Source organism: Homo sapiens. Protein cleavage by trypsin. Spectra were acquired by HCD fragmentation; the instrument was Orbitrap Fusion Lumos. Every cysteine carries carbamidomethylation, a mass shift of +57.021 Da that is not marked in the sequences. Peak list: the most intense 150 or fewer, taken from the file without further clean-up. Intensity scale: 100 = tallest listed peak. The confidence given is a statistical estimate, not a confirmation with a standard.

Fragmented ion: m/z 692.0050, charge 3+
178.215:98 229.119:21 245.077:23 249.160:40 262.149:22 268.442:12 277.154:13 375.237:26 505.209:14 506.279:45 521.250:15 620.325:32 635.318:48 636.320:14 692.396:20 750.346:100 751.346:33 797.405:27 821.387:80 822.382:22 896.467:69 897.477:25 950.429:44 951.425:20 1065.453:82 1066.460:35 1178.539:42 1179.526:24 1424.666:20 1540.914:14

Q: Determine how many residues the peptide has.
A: It has 16 residues.

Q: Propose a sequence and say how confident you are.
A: YIK[GG]MFVLDEADEMLSR - 0.99

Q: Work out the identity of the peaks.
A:
262.149: y2 +SR
375.237: y3 +L
506.279: y4 +M
635.318: y5 +E
750.346: y6 +D
821.387: y7 +A
950.429: y8 +E
1065.453: y9 +D
1178.539: y10 +L
1424.666: y12 +FV
277.154: b2 +YI
797.405: b5 +K[GG]MF
896.467: b6 +V
249.160: a2
229.119: internal-LD
245.077: internal-DE
620.325: internal-K[GG]MFV
636.320: y5 13C
751.346: y6 13C
897.477: b6 13C
951.425: y8 13C
1066.460: y9 13C